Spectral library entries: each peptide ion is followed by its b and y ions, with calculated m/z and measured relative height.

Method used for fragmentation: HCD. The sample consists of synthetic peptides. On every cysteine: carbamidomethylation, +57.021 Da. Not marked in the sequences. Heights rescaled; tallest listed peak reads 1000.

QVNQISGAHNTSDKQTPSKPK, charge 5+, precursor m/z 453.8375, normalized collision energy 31
```
m/z=147.113 i=150 label=y1+
m/z=228.134 i=220 label=b2+
m/z=230.150 i=30 label=y4++
m/z=244.166 i=720 label=y2+
m/z=278.676 i=210 label=y5++
m/z=329.200 i=40 label=y6++
m/z=342.177 i=390 label=b3+
m/z=372.261 i=90 label=y3+
m/z=444.237 i=30 label=y12+++
m/z=457.277 i=100 label=y8++
m/z=459.293 i=120 label=y4+
m/z=470.236 i=750 label=b4+
m/z=489.923 i=120 label=y13+++
m/z=513.602 i=40 label=y14+++
m/z=532.609 i=160 label=y15+++
m/z=556.345 i=1000 label=y5+
m/z=561.620 i=850 label=y16+++
m/z=599.315 i=60 label=y17+++
m/z=608.830 i=90 label=y11++
m/z=657.393 i=500 label=y6+
m/z=665.852 i=160 label=y12++
m/z=734.381 i=120 label=y13++
m/z=769.900 i=30 label=y14++
m/z=785.452 i=150 label=y7+
m/z=798.410 i=50 label=b8+
m/z=841.926 i=50 label=y16++
```

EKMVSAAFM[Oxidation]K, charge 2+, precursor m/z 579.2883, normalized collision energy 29
```
m/z=147.113 i=130 label=y1+
m/z=258.145 i=210 label=b2+
m/z=294.148 i=190 label=y2+
m/z=389.185 i=420 label=b3+
m/z=441.217 i=180 label=y3+
m/z=488.254 i=140 label=b4+
m/z=512.254 i=190 label=y4+
m/z=514.767 i=230 label=y9++
m/z=575.286 i=20 label=b5+
m/z=583.291 i=210 label=y5+
m/z=670.323 i=960 label=y6+
m/z=717.360 i=20 label=b7+
m/z=769.391 i=710 label=y7+
m/z=864.428 i=50 label=b8+
m/z=900.432 i=1000 label=y8+
```

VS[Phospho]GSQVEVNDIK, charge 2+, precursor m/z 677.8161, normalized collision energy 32
```
m/z=147.113 i=350 label=y1+
m/z=260.197 i=400 label=y2+
m/z=267.074 i=60 label=b2+
m/z=375.224 i=110 label=y3+
m/z=489.267 i=290 label=y4+
m/z=588.335 i=370 label=y5+
m/z=717.378 i=1000 label=y6+
m/z=816.446 i=770 label=y7+
m/z=944.505 i=110 label=y8+
m/z=1031.537 i=110 label=y9+
m/z=1088.558 i=160 label=y10+
```

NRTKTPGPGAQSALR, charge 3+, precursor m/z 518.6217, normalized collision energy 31
```
m/z=175.119 i=140 label=y1+
m/z=271.151 i=30 label=b2+
m/z=288.203 i=20 label=y2+
m/z=301.174 i=130 label=b5++
m/z=349.701 i=130 label=b6++
m/z=359.240 i=60 label=y3+
m/z=372.199 i=20 label=b3+
m/z=378.212 i=200 label=b7++
m/z=400.225 i=1000 label=y8++
m/z=426.738 i=70 label=b8++
m/z=428.735 i=120 label=y9++
m/z=446.272 i=250 label=y4+
m/z=455.249 i=70 label=b9++
m/z=477.262 i=860 label=y10++
m/z=490.767 i=150 label=b10++
m/z=500.294 i=200 label=b4+
m/z=527.786 i=90 label=y11++
m/z=554.797 i=80 label=b11++
m/z=574.331 i=280 label=y5+
m/z=598.313 i=40 label=b12++
m/z=601.342 i=340 label=b5+
m/z=633.831 i=60 label=b13++
m/z=642.357 i=10 label=y13++
m/z=645.368 i=180 label=y6+
m/z=690.373 i=30 label=b14++
m/z=698.394 i=10 label=b6+
m/z=702.389 i=370 label=y7+
m/z=755.416 i=260 label=b7+
m/z=799.442 i=270 label=y8+
m/z=856.464 i=270 label=y9+
m/z=953.516 i=90 label=y10+
```